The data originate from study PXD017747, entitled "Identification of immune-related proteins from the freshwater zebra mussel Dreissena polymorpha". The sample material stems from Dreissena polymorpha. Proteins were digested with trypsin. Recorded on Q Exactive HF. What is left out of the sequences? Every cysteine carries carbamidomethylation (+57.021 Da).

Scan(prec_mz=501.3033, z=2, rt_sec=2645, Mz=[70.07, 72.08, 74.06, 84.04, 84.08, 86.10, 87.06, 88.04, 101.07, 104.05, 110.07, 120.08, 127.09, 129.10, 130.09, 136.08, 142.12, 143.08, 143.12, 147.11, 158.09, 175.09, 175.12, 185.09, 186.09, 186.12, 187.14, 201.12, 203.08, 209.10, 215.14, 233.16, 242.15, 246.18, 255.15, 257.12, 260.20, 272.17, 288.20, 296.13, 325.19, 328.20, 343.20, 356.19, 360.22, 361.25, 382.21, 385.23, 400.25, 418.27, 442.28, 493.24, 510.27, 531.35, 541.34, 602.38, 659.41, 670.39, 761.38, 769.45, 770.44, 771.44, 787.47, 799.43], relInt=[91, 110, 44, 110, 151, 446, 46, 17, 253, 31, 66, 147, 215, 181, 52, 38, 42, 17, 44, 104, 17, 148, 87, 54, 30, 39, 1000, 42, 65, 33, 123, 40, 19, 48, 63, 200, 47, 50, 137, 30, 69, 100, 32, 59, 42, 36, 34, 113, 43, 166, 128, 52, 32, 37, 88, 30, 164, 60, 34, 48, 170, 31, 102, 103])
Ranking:
* TIQGAIGTLK	0.99
Mods: none
Calculated mass: 1000.5917 Da
Mass error: +0.4 ppm
Cleavages seen: 8 of 9
Protein match: Uncharacterized protein (DPMN_096592, A0A9D4R4L8)
Taxon: Dreissena polymorpha
Fragment annotation:
  74.06 a1
  84.04 Imm-Q-17
  84.08 Imm-K-17
  86.10 Imm-L/I
  101.07 Imm-Q
  129.10 y1-18
  130.09 y1-17
  147.11 y1
  158.09 internal QG-28
  186.09 internal QG
  187.14 a2
  215.14 b2
  242.15 internal IQ
  257.12 internal QGA
  260.20 y2
  325.19 b3-18
  343.20 b3
  361.25 y3
  382.21 b4-18
  385.23 y8-18^2+
  400.25 y4-18
  418.27 y4
  531.35 y5
  602.38 y6
  659.41 y7
  769.45 y8-18
  770.44 y8-17
  787.47 y8